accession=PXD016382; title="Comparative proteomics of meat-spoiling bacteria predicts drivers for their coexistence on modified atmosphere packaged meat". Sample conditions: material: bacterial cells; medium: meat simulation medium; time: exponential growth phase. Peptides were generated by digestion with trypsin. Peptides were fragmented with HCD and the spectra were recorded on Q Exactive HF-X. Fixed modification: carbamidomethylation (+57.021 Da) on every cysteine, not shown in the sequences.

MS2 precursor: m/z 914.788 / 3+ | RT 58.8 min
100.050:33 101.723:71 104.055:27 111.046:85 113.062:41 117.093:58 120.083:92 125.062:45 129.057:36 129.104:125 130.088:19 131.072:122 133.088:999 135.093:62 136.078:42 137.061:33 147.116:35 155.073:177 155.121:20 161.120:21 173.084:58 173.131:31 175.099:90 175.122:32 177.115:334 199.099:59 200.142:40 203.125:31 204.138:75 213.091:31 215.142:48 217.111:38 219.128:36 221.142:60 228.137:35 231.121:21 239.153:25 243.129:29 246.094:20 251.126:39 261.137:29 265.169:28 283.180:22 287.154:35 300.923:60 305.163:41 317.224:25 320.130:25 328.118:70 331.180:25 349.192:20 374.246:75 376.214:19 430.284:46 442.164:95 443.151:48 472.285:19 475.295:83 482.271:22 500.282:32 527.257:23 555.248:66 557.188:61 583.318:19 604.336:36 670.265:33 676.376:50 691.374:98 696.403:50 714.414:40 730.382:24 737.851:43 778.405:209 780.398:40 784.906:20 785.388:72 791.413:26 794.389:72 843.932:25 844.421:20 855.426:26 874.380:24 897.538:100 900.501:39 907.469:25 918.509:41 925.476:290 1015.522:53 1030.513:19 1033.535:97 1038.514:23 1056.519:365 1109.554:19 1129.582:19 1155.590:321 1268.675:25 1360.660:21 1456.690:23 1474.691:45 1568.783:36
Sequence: EIKETLGFDPDDNIVMFSSETGLGK
Confidence in the match: 99%
Elemental formula: C120H188N28O43S
Intensity explained: 52%
Bonds covered: 16 of 24
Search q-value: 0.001
Measured neutral mass: 2741.342 Da
Residues whose order the peaks leave open: E1-E4, T5-L6, G7-F8, P10-N13
Annotation: 104.055 (M immonium), 120.083 (F immonium), 129.104 (y1-H2O), 130.088 (y1-NH3), 147.116 (y1), 177.115 (b3-H2O^2+), 200.142 (internal NI-CO), 203.125 (internal VM-CO), 204.138 (y2), 213.091 (internal DP), 215.142 (a2), 228.137 (internal NI), 231.121 (internal VM), 317.224 (y3), 320.130 (internal GFD), 328.118 (internal DPD), 374.246 (y4), 442.164 (internal PDDN), 443.151 (internal DPDD), 472.285 (a4), 475.295 (y5), 482.271 (b4-H2O), 500.282 (b4), 555.248 (internal PDDNI), 583.318 (b5-H2O), 604.336 (y6), 691.374 (y7), 696.403 (b6-H2O), 714.414 (b6), 737.851 (b13^2+), 778.405 (y8), 785.388 (b14-H2O^2+), 794.389 (b14^2+), 843.932 (b15^2+), 855.426 (y16^2+), 900.501 (b8-H2O), 907.469 (y9-H2O), 918.509 (b8), 925.476 (y9), 1015.522 (b9-H2O), 1033.535 (b9), 1038.514 (y10-H2O), 1056.519 (y10), 1155.590 (y11), 1268.675 (y12), 1456.690 (b13-H2O), 1474.691 (b13)